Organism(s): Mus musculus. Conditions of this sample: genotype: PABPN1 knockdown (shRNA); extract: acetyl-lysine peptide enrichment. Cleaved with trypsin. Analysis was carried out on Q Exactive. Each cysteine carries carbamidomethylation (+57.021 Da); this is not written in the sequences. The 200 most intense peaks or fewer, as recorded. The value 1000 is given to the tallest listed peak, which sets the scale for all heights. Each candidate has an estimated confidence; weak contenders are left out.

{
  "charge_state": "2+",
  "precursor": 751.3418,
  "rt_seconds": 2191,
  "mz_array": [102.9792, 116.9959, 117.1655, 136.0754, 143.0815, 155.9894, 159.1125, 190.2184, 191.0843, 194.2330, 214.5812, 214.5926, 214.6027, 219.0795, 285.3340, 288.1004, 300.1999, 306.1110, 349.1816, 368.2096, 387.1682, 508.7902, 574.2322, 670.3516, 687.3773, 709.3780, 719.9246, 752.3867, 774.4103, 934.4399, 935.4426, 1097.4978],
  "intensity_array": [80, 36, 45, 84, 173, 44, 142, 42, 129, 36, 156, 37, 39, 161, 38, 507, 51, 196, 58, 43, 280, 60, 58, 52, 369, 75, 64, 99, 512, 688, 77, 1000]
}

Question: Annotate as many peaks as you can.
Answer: 349.1816: y(3) | 687.3773: y(6) | 774.4103: y(7) | 934.4399: y(8) | 1097.4978: y(9) | 219.0795: b(2) | 306.1110: b(3) | 670.3516: y(6)-NH3 | 288.1004: b(3)-H2O | 387.1682: b(4)-H2O | 191.0843: a(2) | 136.0754: imm. Y | 935.4426: y(8) iso1

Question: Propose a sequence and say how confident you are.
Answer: SMSVYCSPAK(+42.01)SSR
Est. probability: 0.99

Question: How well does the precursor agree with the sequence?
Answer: The theoretical m/z is 751.3423, which gives an error of -0.7 ppm.

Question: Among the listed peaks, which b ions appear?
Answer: b2 and b3.

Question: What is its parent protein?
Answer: Sarcoplasmic/endoplasmic reticulum calcium ATPase 1 (Atp2a1, Q8R429), residues 493 to 505.